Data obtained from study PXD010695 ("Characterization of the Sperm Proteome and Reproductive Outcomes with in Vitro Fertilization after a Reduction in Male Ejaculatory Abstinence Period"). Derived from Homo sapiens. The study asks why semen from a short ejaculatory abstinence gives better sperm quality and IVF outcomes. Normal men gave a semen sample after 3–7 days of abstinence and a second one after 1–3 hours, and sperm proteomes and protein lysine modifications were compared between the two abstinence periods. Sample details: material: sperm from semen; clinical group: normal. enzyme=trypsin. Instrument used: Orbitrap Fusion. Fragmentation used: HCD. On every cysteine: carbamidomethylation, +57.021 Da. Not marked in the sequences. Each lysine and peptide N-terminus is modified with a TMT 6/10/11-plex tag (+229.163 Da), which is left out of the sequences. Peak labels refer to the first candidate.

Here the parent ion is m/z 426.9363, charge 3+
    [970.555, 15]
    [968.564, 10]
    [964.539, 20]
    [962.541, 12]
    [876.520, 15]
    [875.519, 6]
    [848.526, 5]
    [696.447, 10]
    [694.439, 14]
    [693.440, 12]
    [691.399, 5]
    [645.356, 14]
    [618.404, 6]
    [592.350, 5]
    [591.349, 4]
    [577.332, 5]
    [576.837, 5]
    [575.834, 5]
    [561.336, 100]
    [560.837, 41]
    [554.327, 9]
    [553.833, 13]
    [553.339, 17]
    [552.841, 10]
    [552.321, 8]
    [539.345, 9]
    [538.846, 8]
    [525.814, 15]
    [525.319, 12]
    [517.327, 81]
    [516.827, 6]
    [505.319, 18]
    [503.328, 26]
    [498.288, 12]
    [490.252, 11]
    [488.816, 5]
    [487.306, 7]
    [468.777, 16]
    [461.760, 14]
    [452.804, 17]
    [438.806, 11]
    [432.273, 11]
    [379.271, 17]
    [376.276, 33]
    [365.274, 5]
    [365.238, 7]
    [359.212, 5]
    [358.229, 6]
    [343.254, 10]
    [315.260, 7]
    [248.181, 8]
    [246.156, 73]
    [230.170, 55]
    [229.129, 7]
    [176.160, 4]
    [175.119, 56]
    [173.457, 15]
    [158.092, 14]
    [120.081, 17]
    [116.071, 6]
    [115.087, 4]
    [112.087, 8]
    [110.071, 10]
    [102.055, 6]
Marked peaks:
102.055: immonium E
112.087: immonium R-NH3
120.081: immonium F
158.092: y1-NH3
175.119: y1
229.129: y2-NH3
230.170: tag ion
246.156: y2
315.260: a1
343.254: b1
379.271: b3²⁺
452.804: b4²⁺
468.777: y6²⁺
517.327: b5²⁺
552.841: b6²⁺
691.399: internal GKFE
Proposed sequence: IGKFEAR 95%
Modifications: only the fixed ones; Elemental formula: C53[13C]8H101N13[15N]2O14; Matched intensity: 39%